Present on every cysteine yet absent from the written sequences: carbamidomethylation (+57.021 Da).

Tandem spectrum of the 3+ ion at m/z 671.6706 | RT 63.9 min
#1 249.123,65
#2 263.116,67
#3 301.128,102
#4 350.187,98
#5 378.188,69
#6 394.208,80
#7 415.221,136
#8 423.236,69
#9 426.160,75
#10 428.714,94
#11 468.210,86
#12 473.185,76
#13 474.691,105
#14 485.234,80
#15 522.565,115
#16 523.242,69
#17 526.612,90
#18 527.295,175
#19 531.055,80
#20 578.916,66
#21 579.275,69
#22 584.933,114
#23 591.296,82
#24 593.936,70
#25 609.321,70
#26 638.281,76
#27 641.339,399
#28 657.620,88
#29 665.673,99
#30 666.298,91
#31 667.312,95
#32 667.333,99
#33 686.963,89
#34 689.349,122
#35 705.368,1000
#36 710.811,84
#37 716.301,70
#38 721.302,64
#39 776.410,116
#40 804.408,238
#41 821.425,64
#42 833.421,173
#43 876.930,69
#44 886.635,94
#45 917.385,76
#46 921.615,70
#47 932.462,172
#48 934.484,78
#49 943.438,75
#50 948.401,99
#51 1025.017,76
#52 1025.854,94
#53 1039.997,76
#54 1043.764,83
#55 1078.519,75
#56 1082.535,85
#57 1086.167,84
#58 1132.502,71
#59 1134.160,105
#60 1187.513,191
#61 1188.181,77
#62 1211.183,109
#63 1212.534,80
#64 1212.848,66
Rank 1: HYILNYQFTQPGQTFR (confident)
PTMs: none | Calculated monoisotopic mass: 2011.9904 Da | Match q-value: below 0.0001 | Species: Flavobacterium johnsoniae | Observed mass: 2011.990 Da | Residues the ladder does not order: H1-Y2, P11-Q13, T14-R16
Peak annotations:
301.128: b2
423.236: y3
527.295: b4
591.296: y5-NH3
641.339: b5
665.673: p-H2O^3
705.368: y6
776.410: a6
804.408: b6
833.421: y7
932.462: b7
934.484: y8

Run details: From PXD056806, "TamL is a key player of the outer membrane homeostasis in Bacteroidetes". Source species: Flavobacterium johnsoniae. Proteolysis: trypsin. The spectra were recorded on timsTOF Pro.